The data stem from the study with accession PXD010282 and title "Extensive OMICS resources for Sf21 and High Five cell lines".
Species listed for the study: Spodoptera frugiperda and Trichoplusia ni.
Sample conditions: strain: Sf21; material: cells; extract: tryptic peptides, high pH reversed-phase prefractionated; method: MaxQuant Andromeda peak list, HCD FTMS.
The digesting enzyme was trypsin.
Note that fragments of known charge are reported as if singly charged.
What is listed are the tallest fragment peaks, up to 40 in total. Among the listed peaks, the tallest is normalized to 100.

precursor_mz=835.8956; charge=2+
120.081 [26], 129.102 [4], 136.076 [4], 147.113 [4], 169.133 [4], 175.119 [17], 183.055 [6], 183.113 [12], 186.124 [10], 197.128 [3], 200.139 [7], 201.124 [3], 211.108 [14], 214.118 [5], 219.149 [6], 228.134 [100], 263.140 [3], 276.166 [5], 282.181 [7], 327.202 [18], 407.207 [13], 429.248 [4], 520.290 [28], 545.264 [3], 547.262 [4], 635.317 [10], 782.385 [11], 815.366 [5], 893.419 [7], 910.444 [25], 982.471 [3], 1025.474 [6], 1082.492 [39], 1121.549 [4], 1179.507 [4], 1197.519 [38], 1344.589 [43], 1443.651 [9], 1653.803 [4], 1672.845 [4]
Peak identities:
120.081  imm(F)
175.119  y1
186.124  int NV-28
200.139  a2
211.108  b2-17
214.118  int NV
228.134  b2
276.166  y2
327.202  b3
407.207  y3
520.290  y4
635.317  y5
782.385  y6
893.419  y7-17
910.444  y7
1025.474  y8
1082.492  y9
1179.507  y10-18
1197.519  y10
1344.589  y11
1443.651  y12
Putative peptide: LNVFDGDQFDIMTR
Reliability: 99%
Modifications: none; Formula: C73H111N19O24S; Calculated monoisotopic mass: 1669.7770 Da; Precursor error: -0.2 ppm; Intensity explained: 83%; Residues whose order the peaks leave open: L1-N2